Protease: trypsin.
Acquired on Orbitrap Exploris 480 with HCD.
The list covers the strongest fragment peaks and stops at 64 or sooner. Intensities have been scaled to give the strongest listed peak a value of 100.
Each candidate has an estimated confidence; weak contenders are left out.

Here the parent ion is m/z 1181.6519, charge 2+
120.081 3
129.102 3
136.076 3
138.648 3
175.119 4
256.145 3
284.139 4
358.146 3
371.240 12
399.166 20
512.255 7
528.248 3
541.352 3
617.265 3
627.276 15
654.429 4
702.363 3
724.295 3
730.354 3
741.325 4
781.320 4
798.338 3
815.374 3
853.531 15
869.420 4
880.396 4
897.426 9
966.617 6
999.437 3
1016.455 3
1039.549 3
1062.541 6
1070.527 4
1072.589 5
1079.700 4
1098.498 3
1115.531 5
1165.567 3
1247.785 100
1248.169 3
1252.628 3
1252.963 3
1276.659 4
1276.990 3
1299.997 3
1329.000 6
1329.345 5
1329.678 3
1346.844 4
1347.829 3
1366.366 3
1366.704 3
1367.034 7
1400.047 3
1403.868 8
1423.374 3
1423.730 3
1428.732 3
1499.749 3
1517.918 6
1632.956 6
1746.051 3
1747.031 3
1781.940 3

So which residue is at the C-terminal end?
The residue is arginine (R).

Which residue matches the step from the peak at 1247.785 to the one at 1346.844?
Difference 99.059, in line with valine (V) (residue mass 99.068).

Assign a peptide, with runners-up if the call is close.
FAPWDLDNGVPALIGAALGLPVR, probability 0.99

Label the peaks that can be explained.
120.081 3 Imm-F
129.102 3 ?
136.076 3 ?
138.648 3 ?
175.119 4 y1
256.145 3 internal-PW-CO
284.139 4 internal-PW
358.146 3 ?
371.240 12 y3
399.166 20 internal-PWD
512.255 7 internal-PWDL
528.248 3 ?
541.352 3 y5
617.265 3 b5
627.276 15 internal-PWDLD
654.429 4 y6
702.363 3 a6
724.295 3 ?
730.354 3 b6
741.325 4 internal-PWDLDN
781.320 4 ?
798.338 3 ?
815.374 3 ?
853.531 15 y9
869.420 4 ?
880.396 4 ?
897.426 9 ?
966.617 6 y10
999.437 3 b9-NH3
1016.455 3 b9
1039.549 3 ?
1062.541 6 ?
1070.527 4 ?
1072.589 5 y21++
1079.700 4 y11
1098.498 3 b10-NH3
1115.531 5 b10
1165.567 3 ?
1247.785 100 y13
1248.169 3 ?
1252.628 3 ?
1252.963 3 ?
1276.659 4 ?
1276.990 3 ?
1299.997 3 ?
1329.000 6 ?
1329.345 5 ?
1329.678 3 ?
1346.844 4 y14
1347.829 3 ?
1366.366 3 ?
1366.704 3 ?
1367.034 7 ?
1400.047 3 ?
1403.868 8 y15
1423.374 3 ?
1423.730 3 ?
1428.732 3 ?
1499.749 3 ?
1517.918 6 y16
1632.956 6 y17
1746.051 3 y18
1747.031 3 ?
1781.940 3 ?

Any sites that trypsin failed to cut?
No, none.

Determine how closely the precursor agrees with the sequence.
With a calculated m/z of 1181.6495, the error comes to +2.0 ppm.

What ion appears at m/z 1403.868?
It is y15 at m/z 1403.868: the last 15 residues (GVPALIGAALGLPVR), charge 1+.